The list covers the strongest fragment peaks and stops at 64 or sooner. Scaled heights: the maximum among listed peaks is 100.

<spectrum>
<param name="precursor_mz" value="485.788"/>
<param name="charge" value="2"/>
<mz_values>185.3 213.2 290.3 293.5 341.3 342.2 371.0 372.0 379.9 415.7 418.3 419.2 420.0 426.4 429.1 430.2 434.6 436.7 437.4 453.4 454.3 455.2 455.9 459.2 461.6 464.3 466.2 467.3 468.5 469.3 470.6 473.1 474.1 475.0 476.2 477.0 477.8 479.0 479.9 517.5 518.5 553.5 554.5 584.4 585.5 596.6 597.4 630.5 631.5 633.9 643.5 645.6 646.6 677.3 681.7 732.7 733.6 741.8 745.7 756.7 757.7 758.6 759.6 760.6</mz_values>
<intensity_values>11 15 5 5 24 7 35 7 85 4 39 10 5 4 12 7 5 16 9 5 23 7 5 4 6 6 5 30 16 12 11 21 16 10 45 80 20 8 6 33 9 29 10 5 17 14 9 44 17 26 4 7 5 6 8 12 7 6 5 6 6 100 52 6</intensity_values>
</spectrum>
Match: LVQLVQDR (0.99)
Bonds covered: 5 of 7
Observed mass: 969.561 Da
Assignments: a2 185.3 | b2 213.2 | y2 290.3 | b3 341.3 | y6 2+ 379.9 | y3 418.3 | y3 isotope 419.2 | a4 426.4 | b4-NH3 437.4 | b4 454.3 | b4 isotope 455.2 | precursor-H2O 2+ 477.0 | y4 517.5 | y4 isotope 518.5 | b5 553.5 | b5 isotope 554.5 | y5 630.5 | y5 isotope 631.5 | b6 681.7 | y6 758.6 | y6 isotope 759.6

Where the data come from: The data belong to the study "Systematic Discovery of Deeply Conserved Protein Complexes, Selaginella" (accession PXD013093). The sample was taken from Selaginella moellendorffii. Recorded for this sample: run type: fraction series; material: green tissue; extract: native protein extract, size exclusion chromatography; fraction: SEC fraction 03. The digest was prepared with trypsin. The measurements were made on Orbitrap Fusion Lumos. Fragment tolerance: 0.5 m/z.